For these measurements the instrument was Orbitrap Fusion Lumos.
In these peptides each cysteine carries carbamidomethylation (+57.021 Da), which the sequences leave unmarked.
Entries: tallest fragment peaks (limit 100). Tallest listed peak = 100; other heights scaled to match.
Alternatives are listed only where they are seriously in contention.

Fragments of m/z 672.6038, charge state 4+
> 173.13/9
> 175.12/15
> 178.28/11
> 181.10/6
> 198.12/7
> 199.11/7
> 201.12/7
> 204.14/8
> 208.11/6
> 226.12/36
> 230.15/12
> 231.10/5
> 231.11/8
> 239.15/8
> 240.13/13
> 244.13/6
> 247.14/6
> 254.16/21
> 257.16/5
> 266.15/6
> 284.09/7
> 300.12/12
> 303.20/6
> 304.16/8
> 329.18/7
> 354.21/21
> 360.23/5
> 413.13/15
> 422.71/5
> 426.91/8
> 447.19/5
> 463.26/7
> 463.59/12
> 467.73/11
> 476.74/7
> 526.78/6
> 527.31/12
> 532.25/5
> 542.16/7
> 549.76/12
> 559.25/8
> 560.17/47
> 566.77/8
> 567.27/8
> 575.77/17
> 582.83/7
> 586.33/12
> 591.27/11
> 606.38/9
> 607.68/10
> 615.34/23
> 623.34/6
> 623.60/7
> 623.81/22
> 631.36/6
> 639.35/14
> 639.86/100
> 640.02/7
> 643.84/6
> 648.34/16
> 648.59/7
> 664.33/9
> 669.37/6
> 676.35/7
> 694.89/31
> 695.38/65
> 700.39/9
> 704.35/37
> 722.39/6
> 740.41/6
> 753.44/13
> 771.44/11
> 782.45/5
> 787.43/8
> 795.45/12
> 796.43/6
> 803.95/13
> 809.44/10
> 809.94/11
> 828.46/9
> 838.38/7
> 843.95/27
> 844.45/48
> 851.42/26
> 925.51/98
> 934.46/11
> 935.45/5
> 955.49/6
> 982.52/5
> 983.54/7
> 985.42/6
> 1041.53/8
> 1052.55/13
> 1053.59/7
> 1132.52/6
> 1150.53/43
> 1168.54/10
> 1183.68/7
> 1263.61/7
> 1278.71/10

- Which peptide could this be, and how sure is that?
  {"RPVS(+79.97)AIFTESIQPQKPGPGAAATVGK": 0.99}

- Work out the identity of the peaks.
  204.14 y2+, 303.20 y3+, 771.44 y9+, 828.46 y10+, 925.51 y11+, 463.26 y11++, 527.31 y12++, 1278.71 y14+, 639.86 y14++, 426.91 y14+++, 803.95 y17++, 254.16 b2+, 591.27 b5+, 704.35 b6+, 851.42 b7+, 476.74 b8++, 1168.54 b10+, 329.18 y8-NH3++, 582.83 y13-NH3++, 694.89 y15-H2O++, 695.38 y15-NH3++, 606.38 b6-H3PO4+, 753.44 b7-H3PO4+, 934.46 b8-H2O+, 467.73 b8-H2O++, 983.54 b9-H3PO4+, 532.25 b9-H2O++, 1150.53 b10-H2O+, 575.77 b10-H2O++, 1263.61 b11-H2O+, 676.35 a6+, 173.13 int(SI-CO), 198.12 int(QP-CO), 201.12 int(SI), 226.12 int(QP), 231.10 int(TE), 244.13 int(AAT), 257.16 int(QK), 354.21 int(PQK), 935.45 b8-H2O+ M+1

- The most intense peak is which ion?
  m/z 639.86 is due to y14++, that is, the last 14 residues (PQKPGPGAAATVGK), charge 2+.

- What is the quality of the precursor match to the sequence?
  m/z (calc) = 672.6034; error = +0.6 ppm.

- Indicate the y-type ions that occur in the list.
  y2, y3, y9, y10, y11, y12, y14 and y17.